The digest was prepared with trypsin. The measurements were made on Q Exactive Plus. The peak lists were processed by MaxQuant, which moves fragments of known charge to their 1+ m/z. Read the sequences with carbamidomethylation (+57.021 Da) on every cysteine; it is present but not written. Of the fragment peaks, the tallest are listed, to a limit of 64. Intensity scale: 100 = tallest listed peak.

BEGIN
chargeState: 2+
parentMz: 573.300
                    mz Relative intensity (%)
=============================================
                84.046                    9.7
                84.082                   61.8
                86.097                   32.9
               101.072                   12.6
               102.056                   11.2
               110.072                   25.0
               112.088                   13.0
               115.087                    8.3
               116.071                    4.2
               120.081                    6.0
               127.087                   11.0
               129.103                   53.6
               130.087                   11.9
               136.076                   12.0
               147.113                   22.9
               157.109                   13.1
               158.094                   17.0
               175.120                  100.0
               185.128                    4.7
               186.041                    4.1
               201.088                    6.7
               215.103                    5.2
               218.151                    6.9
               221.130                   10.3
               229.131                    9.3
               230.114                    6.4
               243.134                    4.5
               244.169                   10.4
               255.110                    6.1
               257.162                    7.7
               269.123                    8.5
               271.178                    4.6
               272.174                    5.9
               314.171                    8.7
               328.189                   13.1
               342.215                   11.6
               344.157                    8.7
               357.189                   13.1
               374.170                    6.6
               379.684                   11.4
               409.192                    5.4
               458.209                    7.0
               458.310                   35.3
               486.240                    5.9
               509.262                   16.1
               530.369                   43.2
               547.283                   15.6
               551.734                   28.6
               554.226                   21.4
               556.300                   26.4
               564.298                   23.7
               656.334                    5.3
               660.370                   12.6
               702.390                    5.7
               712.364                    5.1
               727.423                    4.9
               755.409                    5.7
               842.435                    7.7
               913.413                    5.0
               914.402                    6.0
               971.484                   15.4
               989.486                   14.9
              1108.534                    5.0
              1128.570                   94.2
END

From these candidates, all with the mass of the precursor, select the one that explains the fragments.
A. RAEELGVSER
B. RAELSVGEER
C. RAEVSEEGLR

A
Ion matches (b and y): 10 for A, 6 for B and 5 for C.

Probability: 0.99
What each peak is: y1 at 175.120, y5 at 547.283, y6 at 660.370, y9 at 989.486, b3 at 357.189, b4 at 486.240, b6 at 656.334, b7 at 755.409, b8 at 842.435, b9 at 971.484, y1-H2O at 157.109, y1-NH3 at 158.094, y3-NH3 at 374.170, precursor-H2O^2+ at 564.298, immonium E-H2O at 84.046, immonium L/I at 86.097, immonium E at 102.056, immonium R-NH3 at 112.088